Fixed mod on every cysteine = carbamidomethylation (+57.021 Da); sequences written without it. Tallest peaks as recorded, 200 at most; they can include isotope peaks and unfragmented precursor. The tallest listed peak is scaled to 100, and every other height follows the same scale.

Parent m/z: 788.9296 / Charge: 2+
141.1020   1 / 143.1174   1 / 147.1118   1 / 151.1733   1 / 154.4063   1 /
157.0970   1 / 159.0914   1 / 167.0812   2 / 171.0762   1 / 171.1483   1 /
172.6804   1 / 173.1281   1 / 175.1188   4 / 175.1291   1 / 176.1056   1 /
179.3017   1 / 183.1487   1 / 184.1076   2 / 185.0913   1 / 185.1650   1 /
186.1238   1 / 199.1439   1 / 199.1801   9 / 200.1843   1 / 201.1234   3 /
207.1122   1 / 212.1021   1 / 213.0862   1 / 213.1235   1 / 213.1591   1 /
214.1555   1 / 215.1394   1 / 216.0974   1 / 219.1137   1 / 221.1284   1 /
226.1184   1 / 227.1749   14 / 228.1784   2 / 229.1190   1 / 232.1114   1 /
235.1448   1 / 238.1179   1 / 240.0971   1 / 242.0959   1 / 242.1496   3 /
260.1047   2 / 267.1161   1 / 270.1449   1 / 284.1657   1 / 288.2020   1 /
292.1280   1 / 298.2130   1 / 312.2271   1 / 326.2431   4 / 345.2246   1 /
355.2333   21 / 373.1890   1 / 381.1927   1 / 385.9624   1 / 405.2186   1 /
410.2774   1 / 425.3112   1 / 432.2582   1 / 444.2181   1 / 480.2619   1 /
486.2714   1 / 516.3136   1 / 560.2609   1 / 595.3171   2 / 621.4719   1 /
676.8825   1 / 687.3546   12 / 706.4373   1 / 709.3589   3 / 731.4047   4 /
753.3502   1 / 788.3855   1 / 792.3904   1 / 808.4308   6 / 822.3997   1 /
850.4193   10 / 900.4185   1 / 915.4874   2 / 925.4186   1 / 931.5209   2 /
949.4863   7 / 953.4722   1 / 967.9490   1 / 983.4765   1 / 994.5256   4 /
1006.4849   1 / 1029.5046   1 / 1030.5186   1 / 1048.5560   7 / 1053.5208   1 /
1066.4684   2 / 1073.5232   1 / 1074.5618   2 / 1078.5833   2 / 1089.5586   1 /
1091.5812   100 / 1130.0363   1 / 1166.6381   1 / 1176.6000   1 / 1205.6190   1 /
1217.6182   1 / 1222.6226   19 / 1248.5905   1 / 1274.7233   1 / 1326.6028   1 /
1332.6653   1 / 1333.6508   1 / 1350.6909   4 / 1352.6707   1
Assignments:
ion	m/z
internal PS-28	157.0970
internal PS-18	167.0812
internal VV-28	171.1483
y1	175.1188
internal PS	185.0913
internal VV	199.1439
a2	199.1801
a2 iso1	200.1843
internal LQ-28	214.1555
b2	227.1749
b2 iso1	228.1784
internal QM-28	232.1114
internal LQ	242.1496
internal QM	260.1047
y2	288.2020
y3	345.2246
b3	355.2333
internal LQM	373.1890
y4	432.2582
b4	486.2714
y5	595.3171
y6	709.3589
y7	808.4308
y9	994.5256
y10-17	1074.5618
y10	1091.5812
y11	1222.6226
y12-18	1332.6653
y12-17	1333.6508
y12	1350.6909
Suggested sequence: LLQMPSVVNYSGLR
Match confidence: 99%
Modified residues: none | Molecular formula: C70H117N19O20S | Monoisotopic mass: 1575.8443 Da | Share of listed intensity explained: 68% | Cleavages seen: 11 of 13 | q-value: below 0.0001 | Protein match: Inverted formin-2 (INF2, Q27J81) | Species: Homo sapiens | Residues the ladder does not order: S6-V7

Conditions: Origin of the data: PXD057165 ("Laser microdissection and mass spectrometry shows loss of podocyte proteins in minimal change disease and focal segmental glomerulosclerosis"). The sample is from Homo sapiens. Conditions of this sample: material: kidney glomeruli (laser-microdissected, FFPE biopsy); clinical group: control (time zero kidney transplant). The peptides result from digestion with trypsin. For these measurements the instrument was Q Exactive.